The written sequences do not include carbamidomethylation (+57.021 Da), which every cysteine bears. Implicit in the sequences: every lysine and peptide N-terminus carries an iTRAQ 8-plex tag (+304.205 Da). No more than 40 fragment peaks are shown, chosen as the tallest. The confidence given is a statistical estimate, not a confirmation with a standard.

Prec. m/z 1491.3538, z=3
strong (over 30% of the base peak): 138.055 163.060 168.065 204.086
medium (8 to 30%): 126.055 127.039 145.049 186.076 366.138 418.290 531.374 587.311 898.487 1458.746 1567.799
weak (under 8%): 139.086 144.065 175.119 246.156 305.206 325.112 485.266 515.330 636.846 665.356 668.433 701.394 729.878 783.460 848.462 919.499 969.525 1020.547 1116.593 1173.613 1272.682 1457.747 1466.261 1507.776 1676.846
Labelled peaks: 175.119: y1 +R | 246.156: y2 +A | 515.330: y5 +GLV | 701.394: y7 +GE | 848.462: y8 +F | 919.499: y9 +A | 1020.547: y10 +T | 418.290: b1 +L | 531.374: b2 +L | 668.433: b3 +H | 783.460: b4 +D | 898.487: b5 +D | 969.525: b6 +A | 485.266: b6^2 | 1116.593: b7 +F | 1173.613: b8 +G | 587.311: b8^2 | 1272.682: b9 +V | 636.846: b9^2 | 665.356: b10^2 +G | 1458.746: b11 +E | 729.878: b11^2 | 138.055: HexNAc fragment oxonium | 144.065: HexNAc fragment oxonium | 168.065: HexNAc-2H2O oxonium | 186.076: HexNAc-H2O oxonium | 204.086: HexNAc oxonium | 366.138: HexHexNAc oxonium | 1466.261: Y0^2 | 1567.799: Y1^2
Suggested sequence: LLHDDAFGVGEPLN(+1540.53)ETAFGEGLVAR
Estimated confidence: very likely
Elemental formula: C182[13C]7H299N36[15N]O86 | Error: +0.7 ppm | Explained intensity: 81% | Bond coverage: 18 of 24 | Order taken from the database: P12-E15, G19-E20, G21-V23

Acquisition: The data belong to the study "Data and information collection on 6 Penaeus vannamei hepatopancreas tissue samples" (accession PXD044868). Species of origin: Penaeus vannamei. Shrimp (Penaeus vannamei) were injected with dsRNA against interferon regulatory factor (PvIRF) or control EGFP dsRNA, then infected with white spot syndrome virus 12 h later. Hepatopancreas was collected 12 h after infection, pooled into three subgroups per group, and profiled by iTRAQ quantitative proteomics. Enzyme used for proteolysis: trypsin. Instrument used: Q Exactive HF.